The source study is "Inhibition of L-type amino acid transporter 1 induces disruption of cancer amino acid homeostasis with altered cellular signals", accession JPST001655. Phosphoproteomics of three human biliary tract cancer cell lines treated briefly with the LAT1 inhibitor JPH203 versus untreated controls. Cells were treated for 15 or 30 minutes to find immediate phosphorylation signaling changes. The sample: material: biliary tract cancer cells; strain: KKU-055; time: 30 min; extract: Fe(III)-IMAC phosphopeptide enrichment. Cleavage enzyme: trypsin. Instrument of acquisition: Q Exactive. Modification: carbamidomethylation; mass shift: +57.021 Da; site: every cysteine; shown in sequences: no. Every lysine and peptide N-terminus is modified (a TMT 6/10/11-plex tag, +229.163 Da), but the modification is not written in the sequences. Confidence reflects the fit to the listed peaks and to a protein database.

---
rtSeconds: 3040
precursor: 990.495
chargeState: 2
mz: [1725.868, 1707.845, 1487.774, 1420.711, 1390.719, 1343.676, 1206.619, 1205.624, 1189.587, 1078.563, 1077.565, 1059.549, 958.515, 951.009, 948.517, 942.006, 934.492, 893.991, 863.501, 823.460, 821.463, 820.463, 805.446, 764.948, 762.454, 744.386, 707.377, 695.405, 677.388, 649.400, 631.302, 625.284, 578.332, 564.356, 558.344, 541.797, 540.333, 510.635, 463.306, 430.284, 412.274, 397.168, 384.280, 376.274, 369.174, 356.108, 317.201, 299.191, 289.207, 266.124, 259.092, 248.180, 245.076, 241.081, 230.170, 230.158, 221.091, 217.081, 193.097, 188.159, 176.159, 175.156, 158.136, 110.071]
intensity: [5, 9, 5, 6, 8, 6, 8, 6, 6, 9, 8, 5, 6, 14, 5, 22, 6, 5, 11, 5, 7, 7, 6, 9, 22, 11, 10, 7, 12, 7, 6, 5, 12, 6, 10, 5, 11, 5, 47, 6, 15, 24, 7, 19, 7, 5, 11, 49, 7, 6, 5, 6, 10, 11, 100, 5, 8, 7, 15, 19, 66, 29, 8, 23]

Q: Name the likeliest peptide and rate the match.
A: S[Phospho]LQHQEQLEDSK [99%]

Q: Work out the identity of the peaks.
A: 376.274 is y(1)+, 463.306 is y(2)+, 578.332 is y(3)+, 707.377 is y(4)+, 820.463 is y(5)+, 948.517 is y(6)+, 1077.565 is y(7)+, 1205.624 is y(8)+, 397.168 is b(1)+, 1059.549 is y(7)-H2O+, 412.274 is b(2)-H3PO4+, 540.333 is b(3)-H3PO4+, 677.388 is b(4)-H3PO4+, 805.446 is b(5)-H3PO4+, 934.492 is b(6)-H3PO4+, 369.174 is a(1)+, 110.071 is immonium H, 230.170 is whole tag, 821.463 is y(5)+ M+1, 1078.563 is y(7)+ M+1, 1206.619 is y(8)+ M+1